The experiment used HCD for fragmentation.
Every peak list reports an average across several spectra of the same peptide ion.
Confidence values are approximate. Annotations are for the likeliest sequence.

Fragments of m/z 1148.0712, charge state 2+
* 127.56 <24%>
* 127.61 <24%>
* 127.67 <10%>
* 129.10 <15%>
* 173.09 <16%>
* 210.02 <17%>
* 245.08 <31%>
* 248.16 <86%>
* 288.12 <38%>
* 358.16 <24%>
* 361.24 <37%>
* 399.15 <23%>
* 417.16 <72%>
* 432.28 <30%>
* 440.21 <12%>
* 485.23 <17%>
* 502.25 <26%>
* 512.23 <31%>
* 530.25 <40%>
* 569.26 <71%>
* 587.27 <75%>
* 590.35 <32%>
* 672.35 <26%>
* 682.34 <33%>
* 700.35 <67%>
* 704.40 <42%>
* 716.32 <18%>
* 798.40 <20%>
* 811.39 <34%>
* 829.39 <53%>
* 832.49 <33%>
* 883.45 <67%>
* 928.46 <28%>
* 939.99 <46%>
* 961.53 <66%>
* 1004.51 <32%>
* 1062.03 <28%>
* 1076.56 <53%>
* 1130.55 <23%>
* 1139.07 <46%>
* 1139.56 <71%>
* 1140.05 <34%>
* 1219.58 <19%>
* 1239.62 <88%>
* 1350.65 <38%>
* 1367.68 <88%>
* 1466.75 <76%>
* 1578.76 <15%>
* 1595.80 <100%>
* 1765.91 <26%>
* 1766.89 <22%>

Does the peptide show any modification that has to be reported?
None.

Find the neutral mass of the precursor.
The m/z less the proton mass (1.00728), all multiplied by 2, is 2294.128 Da.

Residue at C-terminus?
Lysine, written K.

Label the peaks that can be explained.
248.16 y(2), 361.24 y(3), 432.28 y(4), 590.35 y(6), 704.40 y(7), 832.49 y(8), 961.53 y(9), 1076.56 y(10), 1239.62 y(11), 1367.68 y(12), 1466.75 y(13), 1595.80 y(14), 798.40 y(14)++, 1765.91 y(16), 883.45 y(16)++, 939.99 y(17)++, 1004.51 y(18)++, 1062.03 y(19)++, 173.09 b(2), 288.12 b(3), 417.16 b(4), 530.25 b(5), 587.27 b(6), 700.35 b(7), 829.39 b(8), 928.46 b(9), 1219.58 b(11), 129.10 y(1)-H2O, 1350.65 y(12)-NH3, 1578.76 y(14)-NH3, 399.15 b(4)-H2O, 512.23 b(5)-H2O, 569.26 b(6)-H2O, 682.34 b(7)-H2O, 811.39 b(8)-H2O, 502.25 a(5), 672.35 a(7), 1139.07 precursor-H2O++, 1139.56 precursor-NH3++, 245.08 int. DE, 358.16 int. DEL, 1140.05 precursor-NH3++ M+1, 1766.89 y(16) M+1

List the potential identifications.
1) TADELGIEVQYDEKNGTAITK, secure, 99%